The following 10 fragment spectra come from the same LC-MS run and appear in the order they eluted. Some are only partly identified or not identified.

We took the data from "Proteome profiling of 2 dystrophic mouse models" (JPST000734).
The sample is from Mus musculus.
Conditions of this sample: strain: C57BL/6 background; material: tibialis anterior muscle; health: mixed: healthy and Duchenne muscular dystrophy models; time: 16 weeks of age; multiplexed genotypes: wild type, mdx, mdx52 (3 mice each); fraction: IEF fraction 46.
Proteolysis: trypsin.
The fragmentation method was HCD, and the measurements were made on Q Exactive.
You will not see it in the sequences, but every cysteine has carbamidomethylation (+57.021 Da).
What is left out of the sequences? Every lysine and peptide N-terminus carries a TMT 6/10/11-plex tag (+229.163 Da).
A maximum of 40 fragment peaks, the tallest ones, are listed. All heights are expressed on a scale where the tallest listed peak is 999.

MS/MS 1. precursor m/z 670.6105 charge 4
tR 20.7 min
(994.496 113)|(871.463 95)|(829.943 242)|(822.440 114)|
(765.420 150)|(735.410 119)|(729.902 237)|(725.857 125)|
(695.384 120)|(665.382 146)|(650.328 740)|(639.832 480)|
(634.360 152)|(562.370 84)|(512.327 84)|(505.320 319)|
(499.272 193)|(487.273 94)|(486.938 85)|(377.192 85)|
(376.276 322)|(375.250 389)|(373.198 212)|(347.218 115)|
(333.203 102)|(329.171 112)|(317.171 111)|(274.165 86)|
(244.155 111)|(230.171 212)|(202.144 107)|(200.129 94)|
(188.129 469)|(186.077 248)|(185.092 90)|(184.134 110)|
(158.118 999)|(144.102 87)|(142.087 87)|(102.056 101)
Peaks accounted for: 102.056 [Imm-E], 230.171 [tag ion], 244.155 [y(2)-H2O 2+], 376.276 [y(1)], 486.938 [b(8) 3+], 487.273 [b(8) 3+ isotope], 505.320 [y(2)], 634.360 [y(3)], 665.382 [b(7) 2+], 729.902 [b(8) 2+], 735.410 [y(4)], 765.420 [b(9) 2+], 822.440 [y(5)], 829.943 [b(10) 2+], 871.463 [b(11)-H2O 2+]
Possible identities: {"KREQEAEEAETPSTEEK with an M+1 precursor": "near certain, 99%"}
Mods: only the fixed ones | Molecular formula: C104[13C]12H191N26[15N]3O42 | Theoretical neutral mass: 2677.4015 Da | Explained intensity: 31%

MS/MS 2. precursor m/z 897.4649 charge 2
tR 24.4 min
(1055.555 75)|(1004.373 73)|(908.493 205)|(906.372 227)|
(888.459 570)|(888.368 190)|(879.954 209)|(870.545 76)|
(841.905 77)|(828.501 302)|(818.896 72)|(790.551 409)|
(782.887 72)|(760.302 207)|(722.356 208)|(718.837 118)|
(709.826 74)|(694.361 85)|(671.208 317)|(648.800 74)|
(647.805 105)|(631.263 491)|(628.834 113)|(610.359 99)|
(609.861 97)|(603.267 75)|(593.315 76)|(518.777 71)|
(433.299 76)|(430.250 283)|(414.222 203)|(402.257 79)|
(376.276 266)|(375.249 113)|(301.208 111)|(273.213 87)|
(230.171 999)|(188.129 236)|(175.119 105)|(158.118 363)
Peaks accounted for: 230.171 [tag ion], 273.213 [a(1)], 301.208 [b(1)], 376.276 [y(1)], 402.257 [a(2)], 430.250 [b(2)], 433.299 [y(2)], 593.315 [b(3)], 694.361 [a(4)], 709.826 [b(8) 2+], 722.356 [b(4)], 790.551 [y(3)], 888.459 [p-H2O 2+], 1004.373 [b(6)], 1055.555 [y(5)-NH3]
Possible identities: {"AEYEEDKGK + a calcium ion in place of two protons (+37.947 Da) (site open)": "very likely, 90%"}

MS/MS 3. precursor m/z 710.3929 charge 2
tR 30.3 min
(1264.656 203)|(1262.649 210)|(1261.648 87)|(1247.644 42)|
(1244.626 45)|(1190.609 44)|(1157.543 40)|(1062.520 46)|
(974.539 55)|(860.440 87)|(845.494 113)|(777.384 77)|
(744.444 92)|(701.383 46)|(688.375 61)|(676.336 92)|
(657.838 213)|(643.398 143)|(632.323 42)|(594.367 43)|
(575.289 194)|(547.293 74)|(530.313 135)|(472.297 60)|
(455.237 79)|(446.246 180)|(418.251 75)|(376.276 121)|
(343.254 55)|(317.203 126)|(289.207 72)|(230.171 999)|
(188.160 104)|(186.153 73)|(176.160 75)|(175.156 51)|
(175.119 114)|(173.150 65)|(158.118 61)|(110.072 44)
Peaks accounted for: 230.171 [tag ion], 289.207 [a(1)], 317.203 [b(1)], 376.276 [y(1)], 418.251 [a(2)], 446.246 [b(2)], 530.313 [y(3)], 547.293 [a(3)], 575.289 [b(3)], 643.398 [y(4)], 676.336 [b(4)], 701.383 [p-H2O 2+], 744.444 [y(5)], 777.384 [b(5)], 845.494 [y(6)], 974.539 [y(7)]
Possible identities: {"SEETTID[-18.0106]GK": "very likely, 90%"}
Mods: dehydration on D7 | Molecular formula: C55[13C]8H104N12[15N]2O22 | Theoretical neutral mass: 1418.7659 Da | Explained intensity: 57%

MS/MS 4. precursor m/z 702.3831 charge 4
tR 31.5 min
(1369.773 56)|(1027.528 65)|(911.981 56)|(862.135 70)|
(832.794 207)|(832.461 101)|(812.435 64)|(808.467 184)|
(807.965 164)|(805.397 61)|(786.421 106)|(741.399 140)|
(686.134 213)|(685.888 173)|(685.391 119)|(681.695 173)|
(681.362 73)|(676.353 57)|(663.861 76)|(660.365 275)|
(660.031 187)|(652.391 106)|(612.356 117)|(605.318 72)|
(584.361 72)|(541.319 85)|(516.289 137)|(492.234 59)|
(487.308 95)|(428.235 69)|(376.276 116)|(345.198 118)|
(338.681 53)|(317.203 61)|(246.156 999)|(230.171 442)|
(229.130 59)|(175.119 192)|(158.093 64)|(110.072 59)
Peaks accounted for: 158.093 [y(1)-NH3], 175.119 [y(1)], 229.130 [y(2)-NH3], 230.171 [tag ion], 246.156 [y(2)], 317.203 [a(1)], 345.198 [b(1)], 428.235 [b(2)-CH4SO], 492.234 [b(2)], 516.289 [y(7) 2+], 541.319 [b(3)-CH4SO], 584.361 [PKE internal], 605.318 [b(3)], 612.356 [b(4)-CH4SO], 676.353 [b(4)], 685.888 [p-CH4SO 4+], 686.134 [p-CH4SO 4+ isotope], 741.399 [b(5)-CH4SO], 786.421 [PSKED internal], 805.397 [b(5)], 807.965 [y(10) 2+], 808.467 [y(10) 2+ isotope], 812.435 [b(6)-CH4SO], 1027.528 [b(8)-CH4SO]
Possible identities: {"DM[+15.9949]IAEASQVPKEPSKEDAR with an M+2 precursor": "very likely, 95%"}
Mods: oxidation on M2 | Molecular formula: C111[13C]12H205N28[15N]3O40S | Theoretical neutral mass: 2803.4994 Da | Explained intensity: 67%

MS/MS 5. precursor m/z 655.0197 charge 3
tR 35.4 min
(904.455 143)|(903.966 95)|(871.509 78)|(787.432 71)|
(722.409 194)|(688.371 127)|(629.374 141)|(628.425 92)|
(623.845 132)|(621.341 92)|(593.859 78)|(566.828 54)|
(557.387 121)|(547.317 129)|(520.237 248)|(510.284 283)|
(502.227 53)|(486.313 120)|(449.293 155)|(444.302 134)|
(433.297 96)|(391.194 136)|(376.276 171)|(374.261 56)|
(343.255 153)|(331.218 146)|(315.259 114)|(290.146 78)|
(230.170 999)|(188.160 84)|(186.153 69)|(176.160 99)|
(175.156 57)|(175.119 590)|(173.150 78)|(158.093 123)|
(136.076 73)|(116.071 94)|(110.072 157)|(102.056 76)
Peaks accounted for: 102.056 [Imm-E], 158.093 [y(1)-NH3], 175.119 [y(1)], 230.170 [tag ion], 315.259 [a(1)], 343.255 [b(1)], 391.194 [y(3)], 486.313 [b(2)], 502.227 [y(4)-H2O], 520.237 [y(4)], 593.859 [b(6) 2+], 629.374 [b(3)], 722.409 [b(9) 2+]
Possible identities: {"LE[+14.0157]E[+14.0157]AEKAADESER": "very likely, 85%", "none of these": "long shot, 15%"}
Mods: methylation on E2 and methylation on E3 | Molecular formula: C77[13C]8H141N19[15N]2O31 | Theoretical neutral mass: 1962.0311 Da | Explained intensity: 51%

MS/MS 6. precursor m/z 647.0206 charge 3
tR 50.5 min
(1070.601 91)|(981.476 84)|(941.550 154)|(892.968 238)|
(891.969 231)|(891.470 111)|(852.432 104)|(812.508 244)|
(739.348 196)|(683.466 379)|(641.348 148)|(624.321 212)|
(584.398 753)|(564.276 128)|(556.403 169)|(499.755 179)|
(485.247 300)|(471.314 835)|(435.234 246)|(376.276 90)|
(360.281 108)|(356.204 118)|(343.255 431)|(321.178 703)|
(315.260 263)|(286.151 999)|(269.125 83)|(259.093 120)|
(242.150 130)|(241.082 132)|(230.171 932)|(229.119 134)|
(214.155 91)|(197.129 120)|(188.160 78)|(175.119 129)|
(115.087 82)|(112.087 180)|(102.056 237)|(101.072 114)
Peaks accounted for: 101.072 [Imm-Q], 102.056 [Imm-E], 112.087 [Imm-R-NH3], 175.119 [y(1)], 214.155 [QL-CO internal], 229.119 [VE internal], 230.171 [tag ion], 241.082 [EE-H2O internal], 242.150 [QL internal], 259.093 [EE internal], 269.125 [y(2)-NH3], 286.151 [y(2)], 315.260 [a(1)], 321.178 [y(5) 2+], 343.255 [b(1)], 356.204 [RAQ internal], 435.234 [y(7) 2+], 471.314 [b(2)], 485.247 [y(4)], 499.755 [y(8) 2+], 556.403 [a(3)], 564.276 [y(9) 2+], 584.398 [b(3)], 624.321 [y(5)-NH3], 641.348 [y(5)], 683.466 [b(4)], 739.348 [y(6)-NH3], 812.508 [b(5)], 852.432 [y(7)-NH3], 941.550 [b(6)], 981.476 [y(8)-NH3], 1070.601 [b(7)]
Possible identities: {"IQLVEEELDRAQE[-18.0106]R": "very likely, 90%"}
Mods: dehydration on E13 | Molecular formula: C80[13C]4H140N23[15N]O28 | Theoretical neutral mass: 1938.0373 Da | Explained intensity: 89%

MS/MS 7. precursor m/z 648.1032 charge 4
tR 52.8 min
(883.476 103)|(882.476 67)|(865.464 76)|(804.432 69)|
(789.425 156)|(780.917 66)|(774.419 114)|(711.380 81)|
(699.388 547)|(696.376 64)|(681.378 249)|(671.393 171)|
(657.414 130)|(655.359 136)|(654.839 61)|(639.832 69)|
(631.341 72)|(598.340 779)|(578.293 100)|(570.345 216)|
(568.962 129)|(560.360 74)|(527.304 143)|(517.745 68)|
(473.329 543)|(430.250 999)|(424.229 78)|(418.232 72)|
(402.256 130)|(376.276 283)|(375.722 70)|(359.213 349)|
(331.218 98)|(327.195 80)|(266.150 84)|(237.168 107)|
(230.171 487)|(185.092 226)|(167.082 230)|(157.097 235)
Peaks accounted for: 157.097 [VG internal], 167.082 [PS-H2O internal], 185.092 [PS internal], 230.171 [tag ion], 237.168 [y(2) 2+], 331.218 [a(1)], 359.213 [b(1)], 376.276 [y(1)], 402.256 [a(2)], 430.250 [b(2)], 473.329 [y(2)], 527.304 [b(3)], 560.360 [y(3)], 570.345 [a(4)], 598.340 [b(4)], 657.414 [y(4)], 671.393 [a(5)], 681.378 [b(5)-H2O], 699.388 [b(5)], 804.432 [y(14) 2+], 865.464 [b(7)-H2O], 883.476 [b(7)]
Possible identities: {"EAPATPSVGVIAVSGEISPSPK and a calcium ion in place of two protons (+37.947 Da), position not fixed by the fragments": "very likely, 90%"}

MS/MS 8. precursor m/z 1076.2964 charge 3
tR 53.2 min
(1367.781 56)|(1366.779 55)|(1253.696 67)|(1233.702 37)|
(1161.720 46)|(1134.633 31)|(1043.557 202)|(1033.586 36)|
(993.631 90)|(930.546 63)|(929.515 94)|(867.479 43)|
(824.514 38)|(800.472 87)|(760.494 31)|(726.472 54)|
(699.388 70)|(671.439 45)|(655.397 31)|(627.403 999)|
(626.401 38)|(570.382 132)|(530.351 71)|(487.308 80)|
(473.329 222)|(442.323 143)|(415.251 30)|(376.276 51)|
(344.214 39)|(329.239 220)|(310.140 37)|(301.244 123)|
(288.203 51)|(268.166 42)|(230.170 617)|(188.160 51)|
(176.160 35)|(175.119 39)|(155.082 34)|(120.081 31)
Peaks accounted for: 155.082 [PG internal], 230.170 [tag ion], 268.166 [PGL internal], 301.244 [a(1)], 329.239 [b(1)], 376.276 [y(1)], 442.323 [b(2)], 473.329 [y(2)], 487.308 [EK internal], 530.351 [y(3)], 570.382 [b(3)], 627.403 [y(4)], 655.397 [EKPA internal], 699.388 [PDEK internal], 726.472 [y(5)], 800.472 [b(5)], 824.514 [y(12) 2+], 867.479 [PDEKPA internal], 929.515 [b(6)], 930.546 [y(14) 2+], 993.631 [y(8)], 1043.557 [b(7)], 1161.720 [y(10)], 1253.696 [b(9)], 1366.779 [b(10)], 1367.781 [b(10) isotope]
Possible identities: {"VLQTEENPLLPDEKPAPGLVPGPK with an M+1 precursor": "very likely, 90%"}
Mods: only the fixed ones | Molecular formula: C139[13C]12H248N31[15N]3O42 | Theoretical neutral mass: 3224.8629 Da | Explained intensity: 88%

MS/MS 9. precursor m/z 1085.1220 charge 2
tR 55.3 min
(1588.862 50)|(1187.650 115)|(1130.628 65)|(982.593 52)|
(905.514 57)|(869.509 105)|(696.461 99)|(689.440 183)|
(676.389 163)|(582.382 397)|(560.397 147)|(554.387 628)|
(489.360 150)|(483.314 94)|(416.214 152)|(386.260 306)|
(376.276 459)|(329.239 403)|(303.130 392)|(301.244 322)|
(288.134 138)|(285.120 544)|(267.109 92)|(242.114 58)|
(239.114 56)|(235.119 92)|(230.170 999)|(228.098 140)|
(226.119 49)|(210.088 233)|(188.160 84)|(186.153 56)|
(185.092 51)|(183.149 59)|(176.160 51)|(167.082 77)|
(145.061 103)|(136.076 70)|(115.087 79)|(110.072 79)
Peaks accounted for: 230.170 [tag ion], 301.244 [a(1)], 329.239 [b(1)], 376.276 [y(1)], 386.260 [b(2)], 483.314 [b(3)], 489.360 [y(2)], 554.387 [a(4)], 560.397 [y(3)], 582.382 [b(4)], 689.440 [y(4)], 869.509 [b(6)], 905.514 [y(6)], 982.593 [b(7)], 1130.628 [y(8)], 1187.650 [y(9)]
Possible identities: {"VGPVPW[+3.9949]LGPQTDEAIK": "very likely, 90%"}
Mods: oxidation to kynurenine on W6 | Molecular formula: C94[13C]8H163N21[15N]2O28 | Theoretical neutral mass: 2168.2247 Da | Explained intensity: 60%

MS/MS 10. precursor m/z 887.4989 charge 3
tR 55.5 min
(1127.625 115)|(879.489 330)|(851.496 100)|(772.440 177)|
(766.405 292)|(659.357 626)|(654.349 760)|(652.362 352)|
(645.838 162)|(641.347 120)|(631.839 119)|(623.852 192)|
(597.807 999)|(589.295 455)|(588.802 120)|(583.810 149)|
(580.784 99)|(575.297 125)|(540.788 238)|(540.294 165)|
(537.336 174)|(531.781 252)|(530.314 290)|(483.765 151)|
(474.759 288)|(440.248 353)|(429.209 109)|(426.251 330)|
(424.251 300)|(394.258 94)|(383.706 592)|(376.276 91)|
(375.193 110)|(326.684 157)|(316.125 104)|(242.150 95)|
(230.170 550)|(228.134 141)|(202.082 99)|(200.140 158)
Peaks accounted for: 200.140 [NI-CO internal], 202.082 [SN internal], 228.134 [NI internal], 230.170 [tag ion], 242.150 [IGA internal], 316.125 [SNN internal], 326.684 [b(4) 2+], 375.193 [b(5)-NH3 2+], 376.276 [y(1)], 383.706 [b(5) 2+], 424.251 [b(2)], 429.209 [NISN internal], 440.248 [b(6) 2+], 474.759 [b(7)-H2O 2+], 483.765 [b(7) 2+], 530.314 [y(3)], 531.781 [b(8)-H2O 2+], 537.336 [b(3)], 540.788 [b(8) 2+], 588.802 [b(9)-H2O 2+], 589.295 [b(9)-NH3 2+], 597.807 [b(9) 2+], 641.347 [y(4)-H2O], 645.838 [b(10)-NH3 2+], 652.362 [b(4)], 654.349 [b(10) 2+], 659.357 [y(4)], 766.405 [b(5)], 772.440 [y(5)], 851.496 [a(6)], 879.489 [b(6)], 1127.625 [y(9)]
Possible identities: {"GHLDNISNNLLIGAINIEN[-17.0265]GK": "likely, 75%", "none of these": "long shot, 25%"}